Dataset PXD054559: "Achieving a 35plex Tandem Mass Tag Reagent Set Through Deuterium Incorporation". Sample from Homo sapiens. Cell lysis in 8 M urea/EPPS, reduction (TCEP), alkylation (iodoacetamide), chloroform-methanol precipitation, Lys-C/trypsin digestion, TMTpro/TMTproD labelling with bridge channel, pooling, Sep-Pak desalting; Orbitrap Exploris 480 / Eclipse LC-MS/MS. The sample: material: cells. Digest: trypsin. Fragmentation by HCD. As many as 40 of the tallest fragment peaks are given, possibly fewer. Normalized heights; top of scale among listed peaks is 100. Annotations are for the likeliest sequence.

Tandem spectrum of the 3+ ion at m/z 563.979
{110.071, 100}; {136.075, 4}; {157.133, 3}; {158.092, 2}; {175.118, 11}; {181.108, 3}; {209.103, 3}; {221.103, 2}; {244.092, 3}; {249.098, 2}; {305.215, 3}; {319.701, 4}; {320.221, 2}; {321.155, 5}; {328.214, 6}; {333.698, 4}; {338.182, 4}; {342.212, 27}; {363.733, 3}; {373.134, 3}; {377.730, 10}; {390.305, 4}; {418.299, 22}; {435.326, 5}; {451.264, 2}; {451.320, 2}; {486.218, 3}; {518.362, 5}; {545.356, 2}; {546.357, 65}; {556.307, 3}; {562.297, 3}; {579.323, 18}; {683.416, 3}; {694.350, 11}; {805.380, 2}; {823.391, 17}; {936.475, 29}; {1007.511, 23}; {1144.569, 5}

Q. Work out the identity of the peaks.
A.
ion	m/z
imm. H	110.071
imm. Y	136.075
y1-NH3	158.092
y1	175.118
internal-HA-CO	181.108
internal-HA	209.103
internal-DQ	244.092
intact tag	305.215
y2-NH3	321.155
b3-NH3^2+	333.698
y2	338.182
b3^2+	342.212
internal-EDQ	373.134
b4^2+	377.730
a1	390.305
b1	418.299
y3	451.264
internal-LEDQ	486.218
a2	518.362
b2	546.357
b7^2+	556.307
y4-NH3	562.297
y4	579.323
b3	683.416
y5	694.350
y6-H2O	805.380
y6	823.391
y7	936.475
y8	1007.511
y9	1144.569

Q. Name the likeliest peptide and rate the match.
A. [+304.2071]-LQHALEDQIYR
Certainty: almost certain, 99%

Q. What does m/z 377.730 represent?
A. The ion observed at m/z 377.730 is b4^2+. It represents the first 4 residues (LQHA), charge 2+.

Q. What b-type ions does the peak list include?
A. b1, b2, b3, b4 and b7.